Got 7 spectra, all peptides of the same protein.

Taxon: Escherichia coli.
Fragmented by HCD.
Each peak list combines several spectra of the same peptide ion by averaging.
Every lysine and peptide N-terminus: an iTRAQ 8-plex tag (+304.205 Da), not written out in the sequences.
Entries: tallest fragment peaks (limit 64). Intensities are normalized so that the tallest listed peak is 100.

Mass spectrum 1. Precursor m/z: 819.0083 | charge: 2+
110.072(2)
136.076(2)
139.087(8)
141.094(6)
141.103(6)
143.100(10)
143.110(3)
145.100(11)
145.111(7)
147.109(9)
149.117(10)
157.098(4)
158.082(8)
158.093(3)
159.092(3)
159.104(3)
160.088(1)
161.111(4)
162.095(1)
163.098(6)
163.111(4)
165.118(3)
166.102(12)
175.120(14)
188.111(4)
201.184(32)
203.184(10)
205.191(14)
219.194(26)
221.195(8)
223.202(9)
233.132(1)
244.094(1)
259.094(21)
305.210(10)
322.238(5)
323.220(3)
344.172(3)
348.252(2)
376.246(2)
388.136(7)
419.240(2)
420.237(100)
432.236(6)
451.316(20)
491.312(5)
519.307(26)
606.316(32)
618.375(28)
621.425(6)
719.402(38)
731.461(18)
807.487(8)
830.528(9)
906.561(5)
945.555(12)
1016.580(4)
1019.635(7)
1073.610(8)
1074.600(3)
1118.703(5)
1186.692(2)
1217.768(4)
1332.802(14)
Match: DVVLVDAGLK [0.99]
Fragment matches: 244.09 internal DAG, 305.21 whole tag, 420.24 b1, 451.32 y1, 491.31 a2, 519.31 b2, 618.38 b3, 621.43 y3, 731.46 b4, 807.49 y5, 830.53 b5, 906.56 y6, 945.56 b6, 1016.58 b7, 1019.64 y7, 1073.61 b8, 1074.60 b8 isotope, 1118.70 y8, 1186.69 b9, 1217.77 y9

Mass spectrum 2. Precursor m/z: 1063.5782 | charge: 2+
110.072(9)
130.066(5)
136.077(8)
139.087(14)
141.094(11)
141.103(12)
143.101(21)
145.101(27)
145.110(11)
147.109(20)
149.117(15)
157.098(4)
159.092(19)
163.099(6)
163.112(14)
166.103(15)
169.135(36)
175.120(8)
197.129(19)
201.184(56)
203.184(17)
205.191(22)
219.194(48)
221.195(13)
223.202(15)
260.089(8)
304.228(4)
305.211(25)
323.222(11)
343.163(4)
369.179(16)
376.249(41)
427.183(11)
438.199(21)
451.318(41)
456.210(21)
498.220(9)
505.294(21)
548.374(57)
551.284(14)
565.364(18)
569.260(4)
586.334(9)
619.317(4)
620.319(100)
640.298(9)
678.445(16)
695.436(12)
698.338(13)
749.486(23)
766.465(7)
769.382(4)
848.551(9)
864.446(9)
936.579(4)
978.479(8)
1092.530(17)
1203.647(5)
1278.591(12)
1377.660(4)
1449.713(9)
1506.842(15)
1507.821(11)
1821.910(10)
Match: AEDPFNNWVALNK [0.99]
Fragment matches: 159.09 immonium W, 305.21 whole tag, 376.25 b1, 451.32 y1, 505.29 b2, 565.36 y2, 620.32 b3, 678.45 y3, 749.49 y4, 848.55 y5, 864.45 b5, 978.48 b6, 1092.53 b7, 1278.59 b8, 1377.66 b9, 1506.84 y10, 1507.82 y10 isotope

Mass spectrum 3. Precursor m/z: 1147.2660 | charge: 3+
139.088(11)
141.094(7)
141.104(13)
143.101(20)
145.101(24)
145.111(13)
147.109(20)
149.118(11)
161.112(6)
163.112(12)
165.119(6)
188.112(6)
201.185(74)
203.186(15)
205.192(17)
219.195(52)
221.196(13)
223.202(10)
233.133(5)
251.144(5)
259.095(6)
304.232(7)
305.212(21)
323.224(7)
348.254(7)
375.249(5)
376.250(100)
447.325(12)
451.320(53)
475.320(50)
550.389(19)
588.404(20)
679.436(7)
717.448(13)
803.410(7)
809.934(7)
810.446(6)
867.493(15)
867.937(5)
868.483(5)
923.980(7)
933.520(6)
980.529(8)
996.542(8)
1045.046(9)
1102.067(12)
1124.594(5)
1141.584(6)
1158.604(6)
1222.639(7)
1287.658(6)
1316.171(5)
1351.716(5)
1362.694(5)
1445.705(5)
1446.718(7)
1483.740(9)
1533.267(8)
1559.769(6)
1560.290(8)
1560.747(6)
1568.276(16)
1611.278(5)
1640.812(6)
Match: AVIESENSAERDQLLENLQEGMEVK [0.99]
Fragment matches: 305.21 whole tag, 348.25 a1, 376.25 b1, 447.33 a2, 451.32 y1, 475.32 b2, 550.39 y2, 588.40 b3, 679.44 y3, 717.45 b4, 803.41 b12²⁺, 867.49 y5, 868.48 y5 isotope, 923.98 b14²⁺, 933.52 b6, 980.53 b15²⁺, 996.54 y6, 1045.05 b16²⁺, 1102.07 b17²⁺, 1124.59 y7, 1141.58 prec-NH3³⁺, 1158.60 b18²⁺, 1222.64 b19²⁺, 1351.72 y9, 1445.71 b23²⁺

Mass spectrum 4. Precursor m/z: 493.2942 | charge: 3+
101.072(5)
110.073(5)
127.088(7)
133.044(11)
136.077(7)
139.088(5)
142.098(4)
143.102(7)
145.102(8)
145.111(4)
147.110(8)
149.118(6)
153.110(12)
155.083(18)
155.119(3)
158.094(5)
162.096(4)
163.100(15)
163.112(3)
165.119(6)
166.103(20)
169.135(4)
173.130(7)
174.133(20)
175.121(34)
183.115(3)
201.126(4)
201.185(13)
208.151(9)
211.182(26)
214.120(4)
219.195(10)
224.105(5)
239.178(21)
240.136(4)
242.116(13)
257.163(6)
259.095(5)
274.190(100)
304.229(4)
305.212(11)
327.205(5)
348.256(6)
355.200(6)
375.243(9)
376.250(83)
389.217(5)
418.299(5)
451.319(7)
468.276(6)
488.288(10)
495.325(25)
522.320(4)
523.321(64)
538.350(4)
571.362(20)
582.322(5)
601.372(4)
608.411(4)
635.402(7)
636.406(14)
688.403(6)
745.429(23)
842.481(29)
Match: AFLPGSLVDVR [0.99]
Fragment matches: 127.09 internal PG-CO, 155.08 internal PG, 158.09 y1-NH3, 173.13 internal SL-CO, 175.12 y1, 183.12 internal SL-H2O, 201.13 internal SL, 224.11 internal PGS-H2O, 242.12 internal PGS, 257.16 y2-NH3, 274.19 y2, 305.21 whole tag, 348.26 a1, 355.20 internal LPGS, 376.25 b1, 389.22 y3, 488.29 y4, 495.33 a2, 523.32 b2, 601.37 y5, 608.41 a3, 636.41 b3, 688.40 y6, 745.43 y7, 842.48 y8

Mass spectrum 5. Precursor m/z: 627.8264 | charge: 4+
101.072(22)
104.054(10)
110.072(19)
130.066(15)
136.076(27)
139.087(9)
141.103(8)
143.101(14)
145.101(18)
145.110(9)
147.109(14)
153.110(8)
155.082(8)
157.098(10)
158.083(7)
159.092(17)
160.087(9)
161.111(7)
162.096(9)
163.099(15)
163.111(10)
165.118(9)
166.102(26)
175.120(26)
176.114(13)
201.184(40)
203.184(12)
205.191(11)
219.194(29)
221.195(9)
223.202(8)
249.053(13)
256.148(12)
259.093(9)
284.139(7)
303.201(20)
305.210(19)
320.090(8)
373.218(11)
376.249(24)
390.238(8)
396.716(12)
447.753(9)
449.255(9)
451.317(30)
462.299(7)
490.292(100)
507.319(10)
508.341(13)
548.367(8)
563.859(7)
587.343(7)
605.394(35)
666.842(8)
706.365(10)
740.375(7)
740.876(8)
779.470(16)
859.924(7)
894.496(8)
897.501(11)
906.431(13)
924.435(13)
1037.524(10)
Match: ANPWQQFAETHN[+0.9840]KGDR [0.99]
Fragment matches: 101.07 immonium Q, 110.07 immonium H, 159.09 immonium W, 175.12 y1, 305.21 whole tag, 376.25 b1, 390.24 y4²⁺, 447.75 y5²⁺, 462.30 a2, 490.29 b2, 587.34 b3, 666.84 y9²⁺, 740.38 y10²⁺, 740.88 y10²⁺ isotope, 779.47 y4, 859.92 y12-NH3²⁺, 894.50 y5

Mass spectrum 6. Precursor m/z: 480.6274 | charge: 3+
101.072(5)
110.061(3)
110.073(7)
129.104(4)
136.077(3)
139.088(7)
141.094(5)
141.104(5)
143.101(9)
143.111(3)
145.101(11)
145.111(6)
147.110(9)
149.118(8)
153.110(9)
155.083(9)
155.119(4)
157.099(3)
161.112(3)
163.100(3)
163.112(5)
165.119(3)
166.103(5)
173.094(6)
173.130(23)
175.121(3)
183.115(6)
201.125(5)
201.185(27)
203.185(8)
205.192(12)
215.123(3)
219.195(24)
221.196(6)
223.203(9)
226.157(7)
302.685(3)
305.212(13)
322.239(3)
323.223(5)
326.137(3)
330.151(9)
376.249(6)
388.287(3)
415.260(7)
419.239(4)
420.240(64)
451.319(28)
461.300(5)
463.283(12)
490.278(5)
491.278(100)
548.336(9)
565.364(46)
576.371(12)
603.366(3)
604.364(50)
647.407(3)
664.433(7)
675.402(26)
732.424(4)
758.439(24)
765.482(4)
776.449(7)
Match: DAIATVNK [0.99]
Fragment matches: 145.10 internal AT-CO, 155.08 internal AT-H2O, 173.09 internal AT, 173.13 internal TV-CO, 183.12 internal TV-H2O, 201.13 internal TV, 305.21 whole tag, 420.24 b1, 451.32 y1, 463.28 a2, 491.28 b2, 548.34 y2-NH3, 565.36 y2, 576.37 a3, 604.36 b3, 647.41 y3-NH3, 664.43 y3, 675.40 b4, 758.44 b5-H2O, 765.48 y4, 776.45 b5

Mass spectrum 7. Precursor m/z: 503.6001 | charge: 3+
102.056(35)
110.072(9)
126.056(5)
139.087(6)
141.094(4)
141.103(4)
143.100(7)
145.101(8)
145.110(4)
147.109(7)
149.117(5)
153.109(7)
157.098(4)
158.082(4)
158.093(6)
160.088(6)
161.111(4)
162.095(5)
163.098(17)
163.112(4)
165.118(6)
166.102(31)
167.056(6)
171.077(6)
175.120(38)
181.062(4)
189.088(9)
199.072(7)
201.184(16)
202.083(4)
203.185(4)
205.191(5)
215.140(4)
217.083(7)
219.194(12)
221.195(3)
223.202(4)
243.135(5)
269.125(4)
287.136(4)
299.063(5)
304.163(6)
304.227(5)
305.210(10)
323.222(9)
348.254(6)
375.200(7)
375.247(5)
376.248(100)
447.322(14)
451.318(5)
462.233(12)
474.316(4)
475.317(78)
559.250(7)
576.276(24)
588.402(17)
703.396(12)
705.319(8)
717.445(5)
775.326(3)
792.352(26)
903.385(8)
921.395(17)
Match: AVIESENSAER [0.99]
Fragment matches: 102.06 immonium E, 158.09 y1-NH3, 175.12 y1, 189.09 internal ES-CO, 199.07 internal ES-H2O, 202.08 internal NS, 215.14 internal IE-CO, 217.08 internal ES, 243.14 internal IE, 287.14 y2-NH3, 304.16 y2, 305.21 whole tag, 348.25 a1, 375.20 y3, 376.25 b1, 447.32 a2, 462.23 y4, 475.32 b2, 559.25 y5-NH3, 576.28 y5, 588.40 b3, 705.32 y6, 717.45 b4, 775.33 y7-NH3, 792.35 y7, 903.39 y8-H2O, 921.40 y8

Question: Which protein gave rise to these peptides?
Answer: Small ribosomal subunit protein bS1 (rpsA, P0AG67).

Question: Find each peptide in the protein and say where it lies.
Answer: DVVLVDAGLK (34-43), AFLPGSLVDVR (129-139), AVIESENSAER (172-182), AVIESENSAERDQLLENLQEGMEVK (172-196), ANPWQQFAETHNKGDR (351-366), AEDPFNNWVALNK (437-449), DAIATVNK (529-536).

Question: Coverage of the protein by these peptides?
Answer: Covered residues: 83/557 (15%).